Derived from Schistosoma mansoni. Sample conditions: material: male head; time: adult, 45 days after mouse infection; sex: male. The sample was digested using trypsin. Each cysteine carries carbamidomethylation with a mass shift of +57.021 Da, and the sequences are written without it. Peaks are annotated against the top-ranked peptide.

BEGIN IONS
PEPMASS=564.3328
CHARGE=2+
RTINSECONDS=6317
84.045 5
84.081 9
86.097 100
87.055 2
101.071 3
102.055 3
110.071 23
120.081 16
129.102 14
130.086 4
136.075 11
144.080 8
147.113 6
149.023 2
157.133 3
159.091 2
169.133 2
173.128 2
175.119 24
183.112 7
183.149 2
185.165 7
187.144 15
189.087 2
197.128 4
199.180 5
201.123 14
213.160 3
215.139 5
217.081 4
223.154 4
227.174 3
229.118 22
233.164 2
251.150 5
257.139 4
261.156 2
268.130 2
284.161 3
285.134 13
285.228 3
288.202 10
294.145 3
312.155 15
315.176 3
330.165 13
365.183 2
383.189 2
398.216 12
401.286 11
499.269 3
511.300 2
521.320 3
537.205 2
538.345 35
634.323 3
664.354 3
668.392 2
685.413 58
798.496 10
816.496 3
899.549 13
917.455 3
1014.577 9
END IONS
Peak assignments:
175.119,y1+
288.202,y2+
401.286,y3+
538.345,y4+
685.413,y5+
798.496,y6+
899.549,y7+
1014.577,y8+
229.118,b2+
330.165,b3+
521.320,y4-NH3+
668.392,y5-NH3+
312.155,b3-H2O+
201.123,a2+
187.144,TI-CO internal
189.087,DT-CO internal
197.128,TI-H2O internal
199.180,II-CO internal
215.139,TI internal
217.081,DT internal
223.154,HI-CO internal
227.174,II internal
251.150,HI internal
257.139,FH-CO internal
285.134,FH internal
398.216,IFH internal
499.269,TIFH internal
511.300,IFHI internal
86.097,imm L/I
110.071,imm H
120.081,imm F
Possible sequences:
* LDTIFHIIR	99%
Mods: none; Explained intensity: 78%; Protein: 26S proteasome non-ATPase regulatory subunit 6 (G4VGE8); Position in protein: 140-148; Organism: Schistosoma mansoni; Observed mass: 1126.651 Da